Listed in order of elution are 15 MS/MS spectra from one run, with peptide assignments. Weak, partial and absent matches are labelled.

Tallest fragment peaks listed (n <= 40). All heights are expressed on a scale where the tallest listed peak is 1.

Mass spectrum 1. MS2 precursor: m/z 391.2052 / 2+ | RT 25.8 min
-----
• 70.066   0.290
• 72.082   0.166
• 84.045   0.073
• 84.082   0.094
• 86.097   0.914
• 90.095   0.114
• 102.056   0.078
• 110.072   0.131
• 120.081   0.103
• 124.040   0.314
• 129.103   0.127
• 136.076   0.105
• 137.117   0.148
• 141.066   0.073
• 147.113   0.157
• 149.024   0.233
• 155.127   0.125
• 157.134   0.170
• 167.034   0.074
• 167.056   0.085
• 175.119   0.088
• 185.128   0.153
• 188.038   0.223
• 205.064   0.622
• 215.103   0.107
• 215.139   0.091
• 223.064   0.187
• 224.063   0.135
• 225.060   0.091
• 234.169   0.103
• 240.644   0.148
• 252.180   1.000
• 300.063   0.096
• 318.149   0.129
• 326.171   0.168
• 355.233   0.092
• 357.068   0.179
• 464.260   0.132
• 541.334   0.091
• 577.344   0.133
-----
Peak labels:
  155.127 y(1) +K[Label:13C(6)15N(2)]
  252.180 y(2) +P
  464.260 y(4) +PD
  577.344 y(5) +L
  205.064 b(2) +GM[Oxidation]
  318.149 b(3) +L
  137.117 y(1)-H2O
  234.169 y(2)-H2O
  141.066 b(2)-CH4SO
  326.171 internal LPD
  70.066 imm. P
  86.097 imm. L/I
Candidate sequences:
- GM[Oxidation]LPDPK[Label:13C(6)15N(2)] [almost certain, 98%]
Explained intensity: 51%
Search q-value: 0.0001
Protein match: ADP,ATP carrier protein (sesB, Q26365)
Species: Drosophila melanogaster

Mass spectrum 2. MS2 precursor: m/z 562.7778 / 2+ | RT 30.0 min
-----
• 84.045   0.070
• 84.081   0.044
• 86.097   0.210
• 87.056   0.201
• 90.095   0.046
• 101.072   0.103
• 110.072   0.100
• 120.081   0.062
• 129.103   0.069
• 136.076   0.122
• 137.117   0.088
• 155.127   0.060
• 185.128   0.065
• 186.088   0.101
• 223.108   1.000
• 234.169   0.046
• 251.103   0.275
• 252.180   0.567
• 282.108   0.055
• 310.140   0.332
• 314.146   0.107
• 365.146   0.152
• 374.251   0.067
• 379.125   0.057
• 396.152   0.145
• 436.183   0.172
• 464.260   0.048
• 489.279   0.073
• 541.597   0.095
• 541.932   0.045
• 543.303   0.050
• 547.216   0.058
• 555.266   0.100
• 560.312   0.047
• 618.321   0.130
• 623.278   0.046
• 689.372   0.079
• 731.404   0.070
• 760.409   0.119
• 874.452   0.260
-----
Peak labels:
  155.127 y(1) +K[Label:13C(6)15N(2)]
  252.180 y(2) +P
  464.260 y(4) +PD
  689.372 y(6) +QP
  760.409 y(7) +A
  874.452 y(8) +N
  251.103 b(2) +SY
  365.146 b(3) +N
  436.183 b(4) +A
  137.117 y(1)-H2O
  234.169 y(2)-H2O
  543.303 y(5)-H2O
  547.216 b(5)-NH3
  223.108 a(2)
  186.088 internal NA
  310.140 internal PPD
  314.146 internal NAQ
  84.045 imm. Q-NH3
  87.056 imm. N
  101.072 imm. Q
  136.076 imm. Y
Candidate sequences:
- SYNAQPPDPK[Label:13C(6)15N(2)] [almost certain, 99%]
Explained intensity: 72%
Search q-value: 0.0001
Protein match: Integrator complex subunit 11 (IntS11, Q9VAH9)
Species: Drosophila melanogaster

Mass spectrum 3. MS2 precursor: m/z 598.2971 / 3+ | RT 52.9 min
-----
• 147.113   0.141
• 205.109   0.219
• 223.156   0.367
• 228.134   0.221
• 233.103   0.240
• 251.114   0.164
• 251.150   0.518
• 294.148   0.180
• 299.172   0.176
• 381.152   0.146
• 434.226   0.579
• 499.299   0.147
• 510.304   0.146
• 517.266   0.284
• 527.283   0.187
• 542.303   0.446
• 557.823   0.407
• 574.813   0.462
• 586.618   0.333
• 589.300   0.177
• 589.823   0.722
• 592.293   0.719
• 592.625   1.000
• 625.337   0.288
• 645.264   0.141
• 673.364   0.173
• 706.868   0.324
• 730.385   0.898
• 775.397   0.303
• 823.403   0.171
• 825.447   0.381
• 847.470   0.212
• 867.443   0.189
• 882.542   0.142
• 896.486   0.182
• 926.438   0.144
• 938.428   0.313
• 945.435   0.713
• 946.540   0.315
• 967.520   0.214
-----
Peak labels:
  499.299 y(4)
  673.364 y(6) +SS
  730.385 y(7) +G
  867.443 y(8) +H
  434.226 y(8)^2+
  574.813 y(11)^2+ +PLA
  625.337 y(12)^2+ +T
  706.868 y(13)^2+ +Y
  775.397 y(14)^2+ +H
  517.266 y(14)^3+
  381.152 b(3) +[Acetyl]-SNH
  645.264 b(5) +YT
  926.438 b(8) +PLA
  592.293 precursor-H2O^3+
  592.625 precursor-NH3^3+
  228.134 internal LN
Candidate sequences:
- [Acetyl]-SNHYTPLAHGSSPLNR [about even, 55%]

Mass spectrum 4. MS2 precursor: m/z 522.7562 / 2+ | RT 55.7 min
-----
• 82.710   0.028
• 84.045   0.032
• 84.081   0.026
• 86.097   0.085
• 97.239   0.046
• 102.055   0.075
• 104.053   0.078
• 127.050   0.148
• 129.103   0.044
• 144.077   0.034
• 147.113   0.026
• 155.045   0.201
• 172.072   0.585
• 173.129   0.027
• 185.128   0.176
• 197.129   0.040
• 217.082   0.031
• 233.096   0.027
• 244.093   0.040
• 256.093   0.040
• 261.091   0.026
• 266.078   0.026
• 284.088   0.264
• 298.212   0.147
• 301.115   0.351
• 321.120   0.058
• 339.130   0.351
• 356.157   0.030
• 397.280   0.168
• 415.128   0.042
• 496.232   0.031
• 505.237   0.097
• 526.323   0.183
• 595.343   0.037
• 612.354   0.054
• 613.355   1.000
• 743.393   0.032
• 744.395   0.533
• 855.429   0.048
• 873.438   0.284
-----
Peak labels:
  185.128 y(1) +R[Label:13C(6)15N(4)]
  298.212 y(2) +L
  397.280 y(3) +V
  526.323 y(4) +E
  613.355 y(5) +S
  744.395 y(6) +M
  873.438 y(7) +E
  172.072 b(2) +GN
  301.115 b(3) +E
  595.343 y(5)-H2O
  855.429 y(7)-H2O
  155.045 b(2)-NH3
  284.088 b(3)-NH3
  415.128 b(4)-NH3
  144.077 a(2)
  217.082 internal SE
  233.096 internal EM-CO
  244.093 internal NE
  261.091 internal EM
  84.045 imm. E-H2O
  86.097 imm. L/I
  102.055 imm. E
  104.053 imm. M
Candidate sequences:
- GNEMSEVLR[Label:13C(6)15N(4)] [almost certain, 99%]
Explained intensity: 80%
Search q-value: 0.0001

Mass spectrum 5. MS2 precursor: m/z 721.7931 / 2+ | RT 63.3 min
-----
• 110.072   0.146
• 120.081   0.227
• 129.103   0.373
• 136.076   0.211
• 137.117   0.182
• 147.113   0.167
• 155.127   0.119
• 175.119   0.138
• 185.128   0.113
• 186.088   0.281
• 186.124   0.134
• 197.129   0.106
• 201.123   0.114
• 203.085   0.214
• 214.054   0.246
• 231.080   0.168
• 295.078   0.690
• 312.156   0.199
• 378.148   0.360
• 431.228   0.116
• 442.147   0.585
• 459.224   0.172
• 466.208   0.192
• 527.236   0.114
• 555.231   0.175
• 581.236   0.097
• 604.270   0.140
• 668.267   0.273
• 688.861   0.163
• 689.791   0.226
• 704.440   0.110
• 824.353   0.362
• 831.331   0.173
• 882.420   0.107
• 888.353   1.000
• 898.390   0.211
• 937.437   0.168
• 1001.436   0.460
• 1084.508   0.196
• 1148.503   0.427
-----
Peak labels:
  175.119 y(1) +R
  466.208 y(4) +GSM[Oxidation]
  581.236 y(5) +D
  668.267 y(6) +S
  831.331 y(7) +Y
  888.353 y(8) +G
  1001.436 y(9) +L
  1148.503 y(10) +F
  295.078 b(2) +MM[Dioxidation]
  442.147 b(3) +F
  555.231 b(4) +L
  604.270 y(6)-CH4SO
  824.353 y(8)-CH4SO
  937.437 y(9)-CH4SO
  1084.508 y(10)-CH4SO
  527.236 a(4)
  689.791 precursor-CH4SO^2+
  120.081 imm. F
  136.076 imm. Y
Candidate sequences:
- MM[Dioxidation]FLGYSDGSM[Oxidation]R [about even, 50%]
- M[Dioxidation]MFLGYSDGSM[Oxidation]R [about even, 40%]
Protein match: Tyrosyl-DNA phosphodiesterase 1 (Tdp1, Q9VQM4)
Species: Drosophila melanogaster

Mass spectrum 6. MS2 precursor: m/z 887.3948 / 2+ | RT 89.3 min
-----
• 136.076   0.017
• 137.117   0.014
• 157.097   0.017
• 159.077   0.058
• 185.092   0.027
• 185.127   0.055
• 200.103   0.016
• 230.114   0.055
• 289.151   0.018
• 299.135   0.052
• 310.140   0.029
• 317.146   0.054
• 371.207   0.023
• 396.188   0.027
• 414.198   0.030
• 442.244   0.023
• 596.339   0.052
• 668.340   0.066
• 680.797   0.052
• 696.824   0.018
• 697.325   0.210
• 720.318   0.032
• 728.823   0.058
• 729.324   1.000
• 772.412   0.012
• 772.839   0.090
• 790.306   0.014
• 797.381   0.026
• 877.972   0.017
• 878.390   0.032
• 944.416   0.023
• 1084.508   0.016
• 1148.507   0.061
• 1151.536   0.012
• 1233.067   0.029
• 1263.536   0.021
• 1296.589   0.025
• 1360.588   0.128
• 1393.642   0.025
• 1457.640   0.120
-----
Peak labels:
  185.127 y(1) +R[Label:13C(6)15N(4)]
  371.207 y(2) +W
  442.244 y(3) +A
  668.340 y(5) +PE
  797.381 y(6) +E
  944.416 y(7) +M[Oxidation]
  1148.507 y(9) +GF
  1263.536 y(10) +D
  1360.588 y(11) +P
  680.797 y(11)^2+
  1457.640 y(12) +P
  729.324 y(12)^2+
  772.839 y(13)^2+ +S
  159.077 b(2) +TG
  230.114 b(3) +A
  317.146 b(4) +S
  414.198 b(5) +P
  1084.508 y(9)-CH4SO
  1296.589 y(11)-CH4SO
  1393.642 y(12)-CH4SO
  697.325 y(12)-CH4SO^2+
  720.318 y(12)-H2O^2+
  299.135 b(4)-H2O
  396.188 b(5)-H2O
  289.151 a(4)
  878.390 precursor-H2O^2+
  157.097 internal SP-CO
  185.092 internal SP
  310.140 internal PPD
Candidate sequences:
- TGASPPDGFM[Oxidation]EPEAWR[Label:13C(6)15N(4)] [almost certain, 99%]
Explained intensity: 90%
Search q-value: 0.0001

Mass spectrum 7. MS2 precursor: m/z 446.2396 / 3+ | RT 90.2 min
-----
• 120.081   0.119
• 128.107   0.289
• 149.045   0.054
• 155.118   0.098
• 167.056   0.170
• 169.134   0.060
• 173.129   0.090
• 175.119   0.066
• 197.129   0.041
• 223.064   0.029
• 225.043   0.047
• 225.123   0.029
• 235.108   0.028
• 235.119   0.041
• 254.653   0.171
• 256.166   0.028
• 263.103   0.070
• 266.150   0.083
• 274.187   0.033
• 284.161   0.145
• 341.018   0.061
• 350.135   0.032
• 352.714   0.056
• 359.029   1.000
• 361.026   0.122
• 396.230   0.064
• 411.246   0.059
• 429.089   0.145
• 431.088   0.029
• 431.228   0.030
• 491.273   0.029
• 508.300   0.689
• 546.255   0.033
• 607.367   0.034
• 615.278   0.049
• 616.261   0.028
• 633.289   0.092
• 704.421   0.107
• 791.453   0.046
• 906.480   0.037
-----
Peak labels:
  175.119 y(1) +R
  274.187 y(2) +V
  411.246 y(3) +H
  508.300 y(4) +P
  254.653 y(4)^2+
  607.367 y(5) +V
  704.421 y(6) +P
  352.714 y(6)^2+
  791.453 y(7) +S
  396.230 y(7)^2+
  906.480 y(8) +D
  284.161 b(2) +[Acetyl]-LQ
  431.228 b(3) +F
  546.255 b(4) +D
  633.289 b(5) +S
  491.273 y(4)-NH3
  266.150 b(2)-H2O
  615.278 b(5)-H2O
  616.261 b(5)-NH3
  128.107 a(1)
  256.166 a(2)
  169.134 internal PV-CO
  197.129 internal PV
  235.108 internal FD-CO
  235.119 internal PH
  263.103 internal FD
  350.135 internal FDS
  120.081 imm. F
Candidate sequences:
- [Acetyl]-LQFDSPVPHVR [highly likely, 90%]
Explained intensity: 58%
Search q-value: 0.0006
Protein match: Pyruvate kinase (Pyk, O62619)
Species: Drosophila melanogaster

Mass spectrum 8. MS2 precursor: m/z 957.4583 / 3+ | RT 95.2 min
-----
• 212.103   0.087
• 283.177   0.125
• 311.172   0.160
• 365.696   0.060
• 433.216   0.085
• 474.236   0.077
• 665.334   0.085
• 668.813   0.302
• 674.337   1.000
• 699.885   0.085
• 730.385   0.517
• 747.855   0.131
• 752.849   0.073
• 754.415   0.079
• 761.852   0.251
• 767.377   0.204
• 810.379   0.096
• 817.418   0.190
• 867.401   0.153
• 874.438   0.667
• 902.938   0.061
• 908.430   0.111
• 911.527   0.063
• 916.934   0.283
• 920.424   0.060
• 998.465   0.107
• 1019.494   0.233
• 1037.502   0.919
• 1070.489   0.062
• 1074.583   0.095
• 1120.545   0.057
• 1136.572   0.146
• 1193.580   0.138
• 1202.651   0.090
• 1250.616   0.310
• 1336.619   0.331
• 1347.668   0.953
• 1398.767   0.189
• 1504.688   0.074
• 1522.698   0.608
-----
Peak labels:
  433.216 y(4)
  730.385 y(7) +PTV
  365.696 y(7)^2+
  817.418 y(8) +S
  874.438 y(9) +G
  1037.502 y(10) +Y
  1136.572 y(11) +V
  1250.616 y(13) +GG
  1347.668 y(14) +P
  674.337 y(14)^2+
  767.377 y(15)^2+ +W
  920.424 b(7)
  1019.494 b(8) +V
  1120.545 b(9) +T
  1336.619 b(11) +TD
  668.813 b(11)^2+
  1522.698 b(12) +W
  761.852 b(12)^2+
  810.379 b(13)^2+ +P
  867.401 b(15)^2+ +GG
  916.934 b(16)^2+ +V
  998.465 b(17)^2+ +Y
  1070.489 b(19)^2+ +GS
  665.334 y(14)-H2O^2+
  1504.688 b(12)-H2O
  752.849 b(12)-H2O^2+
  908.430 b(16)-NH3^2+
  212.103 internal PGG
  311.172 internal PGGV
  474.236 internal PGGVY
Candidate sequences:
- YKDHQFTVTTDWPGGVYGSPTVNGSR picked at isotope +1 [almost certain, 99%]
Explained intensity: 89%
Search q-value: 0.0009
Protein match: Sphingosine-1-phosphate lyase (Sply, Q9V7Y2)
Species: Drosophila melanogaster

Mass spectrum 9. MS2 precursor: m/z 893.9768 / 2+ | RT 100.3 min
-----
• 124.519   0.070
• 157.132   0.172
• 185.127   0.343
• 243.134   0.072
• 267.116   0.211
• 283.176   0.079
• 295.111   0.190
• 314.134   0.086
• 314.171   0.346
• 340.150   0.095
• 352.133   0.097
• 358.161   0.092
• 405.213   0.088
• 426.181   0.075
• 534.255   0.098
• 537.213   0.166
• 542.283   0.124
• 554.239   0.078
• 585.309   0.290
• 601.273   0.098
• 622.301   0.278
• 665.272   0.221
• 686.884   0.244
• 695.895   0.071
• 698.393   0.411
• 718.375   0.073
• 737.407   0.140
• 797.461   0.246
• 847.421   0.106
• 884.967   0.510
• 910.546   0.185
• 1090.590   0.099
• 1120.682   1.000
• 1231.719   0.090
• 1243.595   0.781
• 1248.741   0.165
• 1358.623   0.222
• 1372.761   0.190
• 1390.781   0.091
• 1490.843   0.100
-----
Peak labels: nothing assigned
Candidate sequences: unidentified

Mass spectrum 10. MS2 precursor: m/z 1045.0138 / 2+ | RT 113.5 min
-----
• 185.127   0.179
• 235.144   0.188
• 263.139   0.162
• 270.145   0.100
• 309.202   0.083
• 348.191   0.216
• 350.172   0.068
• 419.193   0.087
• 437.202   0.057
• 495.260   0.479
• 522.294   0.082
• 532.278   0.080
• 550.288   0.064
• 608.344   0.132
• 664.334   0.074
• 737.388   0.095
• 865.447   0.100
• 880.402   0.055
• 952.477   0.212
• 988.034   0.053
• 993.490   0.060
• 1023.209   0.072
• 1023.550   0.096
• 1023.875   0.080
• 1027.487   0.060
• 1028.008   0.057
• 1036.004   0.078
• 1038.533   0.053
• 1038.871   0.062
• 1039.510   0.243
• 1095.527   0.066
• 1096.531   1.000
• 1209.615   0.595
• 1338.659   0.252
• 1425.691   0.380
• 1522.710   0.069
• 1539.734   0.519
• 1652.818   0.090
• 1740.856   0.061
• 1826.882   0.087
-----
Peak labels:
  185.127 y(1) +R[Label:13C(6)15N(4)]
  348.191 y(2) +Y
  495.260 y(3) +F
  608.344 y(4) +I
  737.388 y(5) +E
  865.447 y(6) +Q
  952.477 y(7) +S
  1039.510 y(8) +S
  1096.531 y(9) +G
  1209.615 y(10) +L
  1338.659 y(11) +E
  1425.691 y(12) +S
  1539.734 y(13) +N
  1652.818 y(14) +L
  1826.882 y(16) +SS
  263.139 b(2) +VY
  350.172 b(3) +S
  437.202 b(4) +S
  550.288 b(5) +L
  664.334 b(6) +N
  880.402 b(8) +SE
  993.490 b(9) +L
  1522.710 y(13)-NH3
  419.193 b(4)-H2O
  532.278 b(5)-H2O
  235.144 a(2)
  522.294 a(5)
  1036.004 precursor-H2O^2+
Candidate sequences:
- VYSSLNSELGSSQEIFYR[Label:13C(6)15N(4)] [almost certain, 99%]
Explained intensity: 87%
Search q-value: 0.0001
Protein match: Dolichyl-diphosphooligosaccharide--protein glycosyltransferase subunit 2 (OstDelta, Q7K110)
Species: Drosophila melanogaster

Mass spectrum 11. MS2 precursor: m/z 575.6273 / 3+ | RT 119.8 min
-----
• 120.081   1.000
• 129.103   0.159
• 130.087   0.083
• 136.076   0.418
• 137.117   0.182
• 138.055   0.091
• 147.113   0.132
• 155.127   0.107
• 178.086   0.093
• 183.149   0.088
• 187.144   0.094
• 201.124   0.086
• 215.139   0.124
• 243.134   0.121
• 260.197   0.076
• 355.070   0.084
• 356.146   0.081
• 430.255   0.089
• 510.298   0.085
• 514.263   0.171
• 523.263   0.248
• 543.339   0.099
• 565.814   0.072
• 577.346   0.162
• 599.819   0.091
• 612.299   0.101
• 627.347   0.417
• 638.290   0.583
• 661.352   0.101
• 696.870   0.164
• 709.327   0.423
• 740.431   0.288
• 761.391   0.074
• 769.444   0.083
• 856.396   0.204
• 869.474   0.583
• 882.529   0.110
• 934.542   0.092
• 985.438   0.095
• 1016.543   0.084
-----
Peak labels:
  523.263 y(4)
  638.290 y(5) +N[Deamidated]
  709.327 y(6) +A
  856.396 y(7) +F
  985.438 y(8) +E
  514.263 b(4)
  627.347 b(5) +I
  740.431 b(6) +L
  869.474 b(7) +E
  1016.543 b(8) +F
  215.139 internal EI-CO
  243.134 internal EI
  120.081 imm. F
Candidate sequences:
- RLDEILEFAN[Deamidated]SNFR [almost certain, 98%]
Explained intensity: 58%
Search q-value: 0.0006

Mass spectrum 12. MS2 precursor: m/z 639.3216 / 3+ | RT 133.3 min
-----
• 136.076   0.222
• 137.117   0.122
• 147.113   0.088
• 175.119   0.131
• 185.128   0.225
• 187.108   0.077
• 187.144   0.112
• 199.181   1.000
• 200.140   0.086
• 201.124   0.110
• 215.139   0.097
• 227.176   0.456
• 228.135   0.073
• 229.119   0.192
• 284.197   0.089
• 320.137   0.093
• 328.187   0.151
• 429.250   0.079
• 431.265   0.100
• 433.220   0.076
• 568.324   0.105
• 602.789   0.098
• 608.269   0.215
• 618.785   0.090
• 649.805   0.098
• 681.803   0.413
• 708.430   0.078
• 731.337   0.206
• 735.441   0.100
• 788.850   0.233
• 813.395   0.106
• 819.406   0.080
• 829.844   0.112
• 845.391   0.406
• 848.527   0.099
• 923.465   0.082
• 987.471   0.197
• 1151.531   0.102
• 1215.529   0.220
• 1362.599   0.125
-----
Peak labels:
  185.128 y(1) +R[Label:13C(6)15N(4)]
  284.197 y(2) +V
  431.265 y(3) +F
  568.324 y(4) +H
  987.471 y(8)
  1215.529 y(9) +C[Nethylmaleimide]
  608.269 y(9)^2+
  1362.599 y(10) +F
  681.803 y(10)^2+
  731.337 y(11)^2+ +V
  788.850 y(12)^2+ +D
  845.391 y(13)^2+ +L
  227.176 b(2) +LI
  1151.531 y(9)-CH4SO
  649.805 y(10)-CH4SO^2+
  813.395 y(13)-CH4SO^2+
  199.181 a(2)
  201.124 internal LD-CO
  229.119 internal LD
  328.187 internal LDV
Candidate sequences:
- LILDVFC[Nethylmaleimide]GSQM[Oxidation]HFVR[Label:13C(6)15N(4)] [almost certain, 99%]
Explained intensity: 70%
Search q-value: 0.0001
Protein match: Glucose-6-phosphate 1-dehydrogenase (G6pd, P12646)
Species: Drosophila melanogaster

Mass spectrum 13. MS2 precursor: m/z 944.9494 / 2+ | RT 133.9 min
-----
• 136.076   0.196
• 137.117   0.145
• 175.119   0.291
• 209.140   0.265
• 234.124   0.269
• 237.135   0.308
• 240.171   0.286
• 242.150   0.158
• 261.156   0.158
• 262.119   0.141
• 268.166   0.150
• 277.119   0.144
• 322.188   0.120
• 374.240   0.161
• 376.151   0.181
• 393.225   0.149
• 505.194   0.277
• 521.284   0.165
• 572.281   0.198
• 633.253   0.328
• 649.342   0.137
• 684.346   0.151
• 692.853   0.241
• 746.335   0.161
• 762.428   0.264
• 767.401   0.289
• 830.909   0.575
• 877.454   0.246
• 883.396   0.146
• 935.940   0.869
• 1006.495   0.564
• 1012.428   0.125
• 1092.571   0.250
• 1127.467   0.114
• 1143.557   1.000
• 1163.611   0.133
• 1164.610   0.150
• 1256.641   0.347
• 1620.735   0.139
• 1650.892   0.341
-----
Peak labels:
  175.119 y(1) +R
  322.188 y(2) +F
  393.225 y(3) +A
  521.284 y(4) +Q
  649.342 y(5) +Q
  762.428 y(6) +L
  877.454 y(7) +D
  1006.495 y(8) +E
  1143.557 y(9) +H
  572.281 y(9)^2+
  1256.641 y(10) +L
  692.853 y(11)^2+ +Q
  830.909 y(13)^2+ +FE
  376.151 b(3) +[Acetyl]-ADF
  505.194 b(4) +E
  633.253 b(5) +Q
  746.335 b(6) +L
  883.396 b(7) +H
  1127.467 b(9) +ED
  684.346 y(11)-NH3^2+
  935.940 precursor-H2O^2+
  242.150 internal QL
  277.119 internal FE
Candidate sequences:
- [Acetyl]-ADFEQLHEDLQQAFR [highly likely, 90%]
Explained intensity: 66%
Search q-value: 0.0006
Protein match: V-type proton ATPase catalytic subunit A isoform 2 (Vha68-2, Q27331)
Species: Drosophila melanogaster

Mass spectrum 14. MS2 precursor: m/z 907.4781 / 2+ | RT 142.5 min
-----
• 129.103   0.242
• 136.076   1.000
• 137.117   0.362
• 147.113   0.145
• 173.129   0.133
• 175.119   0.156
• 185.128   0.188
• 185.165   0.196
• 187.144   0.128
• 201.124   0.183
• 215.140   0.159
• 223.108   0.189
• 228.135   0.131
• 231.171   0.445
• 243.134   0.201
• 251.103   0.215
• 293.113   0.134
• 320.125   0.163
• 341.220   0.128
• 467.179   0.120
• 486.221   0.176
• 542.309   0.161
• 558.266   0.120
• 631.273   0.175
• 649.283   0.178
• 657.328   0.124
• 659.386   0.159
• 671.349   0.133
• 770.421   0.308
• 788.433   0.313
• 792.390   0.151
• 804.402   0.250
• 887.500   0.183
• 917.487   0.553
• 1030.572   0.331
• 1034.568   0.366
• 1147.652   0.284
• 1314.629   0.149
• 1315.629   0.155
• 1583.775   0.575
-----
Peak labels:
  231.171 y(2) +IV
  659.386 y(5) +K[Label:13C(6)15N(2)]YE
  788.433 y(6) +E
  887.500 y(7) +V
  1034.568 y(8) +F
  1147.652 y(9) +L
  251.103 b(2) +YS
  467.179 b(4) +SE
  1583.775 b(13)
  792.390 b(13)^2+
  770.421 y(6)-H2O
  320.125 b(3)-H2O
  649.283 b(6)-H2O
  223.108 a(2)
  173.129 internal SI-CO
  201.124 internal SI
  215.140 internal EI-CO
  243.134 internal EI
  293.113 internal YE
  542.309 internal K[Label:13C(6)15N(2)]YEI
  558.266 internal EK[Label:13C(6)15N(2)]YE
  136.076 imm. Y
Candidate sequences:
- YSSESILFVEK[Label:13C(6)15N(2)]YEIV [almost certain, 99%]
Explained intensity: 61%
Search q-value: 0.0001

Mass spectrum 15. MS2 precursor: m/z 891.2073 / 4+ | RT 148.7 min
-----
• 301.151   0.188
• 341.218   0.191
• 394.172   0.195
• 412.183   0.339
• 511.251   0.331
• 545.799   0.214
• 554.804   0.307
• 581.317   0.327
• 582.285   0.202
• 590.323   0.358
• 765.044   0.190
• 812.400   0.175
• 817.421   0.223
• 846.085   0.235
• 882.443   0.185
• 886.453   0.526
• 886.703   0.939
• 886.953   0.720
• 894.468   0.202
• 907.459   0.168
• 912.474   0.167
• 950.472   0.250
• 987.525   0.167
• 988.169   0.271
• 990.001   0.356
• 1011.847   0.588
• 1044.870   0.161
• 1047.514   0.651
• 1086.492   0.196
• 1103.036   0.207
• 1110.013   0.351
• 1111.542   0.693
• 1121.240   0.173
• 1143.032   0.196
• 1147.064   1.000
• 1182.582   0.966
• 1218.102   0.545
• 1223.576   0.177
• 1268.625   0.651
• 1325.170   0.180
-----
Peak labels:
  990.001 y(17)^2+
  1047.514 y(18)^2+ +D
  1111.542 y(19)^2+ +Q
  1147.064 y(20)^2+ +A
  765.044 y(20)^3+
  1182.582 y(21)^2+ +A
  1218.102 y(22)^2+ +A
  812.400 y(22)^3+
  1268.625 y(23)^2+ +T
  846.085 y(23)^3+
  1325.170 y(24)^2+ +L
  907.459 y(25)^3+ +A
  950.472 y(26)^3+ +E
  988.169 y(27)^3+ +L
  1011.847 y(28)^3+ +A
  1044.870 y(29)^3+ +V
  1121.240 y(31)^3+ +TQ
  301.151 b(3) +QAT
  912.474 b(9)
  1103.036 y(19)-NH3^2+
  412.183 b(4)-NH3
  511.251 b(5)-NH3
  582.285 b(6)-NH3
  894.468 b(9)-H2O
  886.453 precursor-H2O^4+
  886.703 precursor-NH3^4+
  341.218 internal LLN
  886.953 precursor-NH3^4+ isotope
Candidate sequences:
- QATQVALEALTAAAQDNSSSDEKFRNDLLNIAR picked at isotope +1 [highly likely, 90%]
Explained intensity: 80%
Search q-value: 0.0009
Protein match: T-complex protein 1 subunit beta (CCT2, Q9W392)
Species: Drosophila melanogaster

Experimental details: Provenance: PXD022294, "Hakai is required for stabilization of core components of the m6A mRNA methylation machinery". The biological source of the sample is Drosophila melanogaster. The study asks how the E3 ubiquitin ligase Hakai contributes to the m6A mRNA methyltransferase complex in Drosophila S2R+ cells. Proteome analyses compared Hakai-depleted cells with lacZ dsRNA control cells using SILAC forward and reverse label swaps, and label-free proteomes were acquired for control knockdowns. Experimental condition: strain: S2R+; material: cells; silac mix: Hakai knockdown (heavy) vs lacZ control knockdown (light), forward. enzyme=trypsin. Peptides were fragmented with HCD and the spectra were recorded on Q Exactive Plus.